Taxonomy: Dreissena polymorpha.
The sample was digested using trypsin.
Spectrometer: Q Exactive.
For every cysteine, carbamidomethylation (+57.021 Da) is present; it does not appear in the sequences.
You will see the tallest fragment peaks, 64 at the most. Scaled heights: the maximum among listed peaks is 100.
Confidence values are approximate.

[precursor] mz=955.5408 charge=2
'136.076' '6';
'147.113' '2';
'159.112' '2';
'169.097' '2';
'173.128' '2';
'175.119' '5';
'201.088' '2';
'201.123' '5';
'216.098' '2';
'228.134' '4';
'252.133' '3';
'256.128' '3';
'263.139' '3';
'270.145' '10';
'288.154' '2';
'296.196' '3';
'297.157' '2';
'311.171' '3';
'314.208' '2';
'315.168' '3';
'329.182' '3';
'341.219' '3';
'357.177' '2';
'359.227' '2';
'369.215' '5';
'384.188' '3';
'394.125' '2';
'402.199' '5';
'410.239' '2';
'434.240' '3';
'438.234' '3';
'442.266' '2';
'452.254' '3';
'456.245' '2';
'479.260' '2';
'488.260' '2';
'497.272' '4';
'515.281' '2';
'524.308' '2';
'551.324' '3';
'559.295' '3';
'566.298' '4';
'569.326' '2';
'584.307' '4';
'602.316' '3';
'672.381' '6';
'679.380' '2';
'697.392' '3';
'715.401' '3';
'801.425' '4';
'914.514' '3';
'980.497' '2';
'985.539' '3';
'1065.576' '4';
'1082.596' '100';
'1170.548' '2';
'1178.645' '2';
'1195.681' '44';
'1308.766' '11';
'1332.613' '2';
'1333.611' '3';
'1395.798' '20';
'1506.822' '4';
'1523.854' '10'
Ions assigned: 175.12 y(1) +R | 488.26 y(4) +NQA | 559.30 y(5) +A | 672.38 y(6) +L | 801.43 y(7) +E | 914.51 y(8) +L | 985.54 y(9) +A | 1082.60 y(10) +P | 1195.68 y(11) +L | 1308.77 y(12) +I | 1395.80 y(13) +S | 1523.85 y(14) +Q | 201.12 b(2) +IS | 288.15 b(3) +S | 515.28 b(5) +VQ | 602.32 b(6) +S | 715.40 b(7) +I | 1065.58 y(10)-NH3 | 1178.65 y(11)-NH3 | 1506.82 y(14)-NH3 | 270.15 b(3)-H2O | 369.22 b(4)-H2O | 497.27 b(5)-H2O | 584.31 b(6)-H2O | 697.39 b(7)-H2O | 173.13 a(2) | 169.10 internal-PA | 216.10 internal-QS | 228.13 internal-VQ | 296.20 internal-SIL-H2O | 297.16 internal-SVQ-H2O | 311.17 internal-QSI-H2O | 314.21 internal-SIL | 315.17 internal-SVQ | 329.18 internal-QSI | 402.20 internal-SSVQ | 442.27 internal-QSIL | 524.31 internal-PALEL
Candidate sequences:
#1 ISSVQSILPALELANQAR (0.99)
Formula: C83H144N24O27
Calculated monoisotopic mass: 1909.0633 Da
Backbone bonds with an ion: 14 of 17
Protein's organism: Dreissena polymorpha
Observed mass: 1909.067 Da